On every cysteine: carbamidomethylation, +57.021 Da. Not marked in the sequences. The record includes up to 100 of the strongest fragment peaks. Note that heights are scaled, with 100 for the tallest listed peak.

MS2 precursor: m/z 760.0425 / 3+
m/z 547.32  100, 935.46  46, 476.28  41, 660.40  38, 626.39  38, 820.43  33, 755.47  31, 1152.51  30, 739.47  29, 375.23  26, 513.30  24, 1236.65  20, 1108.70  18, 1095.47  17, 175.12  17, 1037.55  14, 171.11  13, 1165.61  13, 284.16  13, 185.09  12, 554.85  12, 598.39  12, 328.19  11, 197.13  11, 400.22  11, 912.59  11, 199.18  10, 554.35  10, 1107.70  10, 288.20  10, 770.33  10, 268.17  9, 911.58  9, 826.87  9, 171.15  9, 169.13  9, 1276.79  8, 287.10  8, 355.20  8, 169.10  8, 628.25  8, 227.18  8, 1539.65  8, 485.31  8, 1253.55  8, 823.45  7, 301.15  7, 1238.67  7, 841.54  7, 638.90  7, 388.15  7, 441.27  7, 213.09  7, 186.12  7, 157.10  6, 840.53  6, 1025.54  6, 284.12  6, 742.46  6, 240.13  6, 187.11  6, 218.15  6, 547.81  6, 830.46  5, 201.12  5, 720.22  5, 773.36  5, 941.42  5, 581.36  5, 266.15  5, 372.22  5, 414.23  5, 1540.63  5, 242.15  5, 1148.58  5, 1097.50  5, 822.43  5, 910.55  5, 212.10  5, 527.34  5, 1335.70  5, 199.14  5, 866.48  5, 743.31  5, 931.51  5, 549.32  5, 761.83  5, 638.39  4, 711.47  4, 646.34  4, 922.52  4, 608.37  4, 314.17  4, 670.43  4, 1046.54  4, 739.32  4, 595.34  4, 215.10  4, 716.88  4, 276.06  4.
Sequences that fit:
1. GKDVIIIGGGDTGCDCIATSLR	0.99
PTMs: only the fixed ones
Calculated monoisotopic mass: 2277.1093 Da
Intensity explained: 55%
Bond coverage: 15 of 21
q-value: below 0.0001
Neutral mass: 2277.106 Da
Order not shown by the fragments: G1-K2, V4-I5, G8-D11, G13-C14
Fragment annotation:
- b2-NH3, 169.10
- int(IG), 171.11
- y1, 175.12
- b2, 186.12
- int(DV-CO), 187.11
- int(II-CO), 199.18
- int(SL), 201.12
- int(DV), 215.10
- int(II), 227.18
- int(CD), 276.06
- b3-NH3, 284.12
- int(GGGD), 287.10
- y2, 288.20
- b3, 301.15
- int(DVI), 328.19
- y3, 375.23
- int(DVII), 441.27
- y4, 476.28
- a5, 485.31
- b5, 513.30
- y5, 547.32
- b6-H2O, 608.37
- b6, 626.39
- y6, 660.40
- a7, 711.47
- b7, 739.47
- y15 2+, 770.33
- y7, 820.43
- y16 2+, 826.87
- y8, 935.46
- y10, 1152.51
- b13-H2O, 1165.61
- y11, 1253.55
- y15, 1539.65
Probably co-isolated: SPVAQDVDLTYIAK, 2+, precursor 760.40. Ions: b2 185.09, y2 218.15, b3 284.16, b4 355.20, y5 595.34, y7 823.45, y8 922.52, y9 1037.55, y11 1236.65, y12 1335.70

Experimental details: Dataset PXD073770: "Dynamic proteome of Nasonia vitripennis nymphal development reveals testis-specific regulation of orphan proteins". The origin of the sample is Nasonia vitripennis. Protein cleavage by trypsin. Instrument for these spectra: Q Exactive HF.